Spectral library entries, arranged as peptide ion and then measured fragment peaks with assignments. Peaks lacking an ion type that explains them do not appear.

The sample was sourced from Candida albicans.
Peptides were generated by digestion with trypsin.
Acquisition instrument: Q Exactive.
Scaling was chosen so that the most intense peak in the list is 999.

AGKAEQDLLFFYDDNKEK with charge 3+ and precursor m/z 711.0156
911.403 = 999 <y7+>; 1058.493 = 971 <y8+>; 1205.557 = 855 <y9+>; 700.326 = 812 <b7+>
813.412 = 807 <b8+>; 748.351 = 514 <y6+>; 926.494 = 417 <b9+>; 329.145 = 267 <internal AEQ>
518.292 = 237 <y4+>; 1073.549 = 169 <b10+>; 328.196 = 118 <b4+>; 147.112 = 100 <y1+>
Confidence: 0.99